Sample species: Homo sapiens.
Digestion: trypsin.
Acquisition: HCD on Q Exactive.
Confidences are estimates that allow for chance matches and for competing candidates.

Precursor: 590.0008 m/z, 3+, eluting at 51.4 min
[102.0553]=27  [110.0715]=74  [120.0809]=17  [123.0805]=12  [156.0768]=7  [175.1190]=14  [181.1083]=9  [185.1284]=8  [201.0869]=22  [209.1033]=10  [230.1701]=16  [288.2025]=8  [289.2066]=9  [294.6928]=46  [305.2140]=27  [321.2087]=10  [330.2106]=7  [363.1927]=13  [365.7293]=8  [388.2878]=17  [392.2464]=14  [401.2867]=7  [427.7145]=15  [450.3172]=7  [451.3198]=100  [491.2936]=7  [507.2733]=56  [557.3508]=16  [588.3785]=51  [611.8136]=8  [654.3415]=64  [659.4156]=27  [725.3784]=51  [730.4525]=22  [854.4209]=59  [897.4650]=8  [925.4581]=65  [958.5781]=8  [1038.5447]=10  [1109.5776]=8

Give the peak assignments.
y1 451.3198
y2 588.3785
y2 2+ 294.6928
y3 659.4156
y3 2+ 330.2106
y4 730.4525
y4 2+ 365.7293
b1 392.2464
b2 507.2733
b3 654.3415
b4 725.3784
b5 854.4209
b6 925.4581
b7 1038.5447
b8 1109.5776
a6 897.4650
int(AH-CO) 181.1083
int(AL) 185.1284
int(AE) 201.0869
int(AH) 209.1033
immonium E 102.0553
immonium H 110.0715
immonium F 120.0809
whole tag 305.2140

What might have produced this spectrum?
{"[+304.2071]-SN[+0.9840]FAEALAAHK[+304.2071]": "almost certain"}

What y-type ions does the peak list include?
y1, y2, y3 and y4.

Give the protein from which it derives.
Protein disulfide-isomerase (P4HB, P07237), residues 32 to 42.

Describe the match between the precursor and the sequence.
Error -0.4 ppm vs. calculated m/z 590.0010.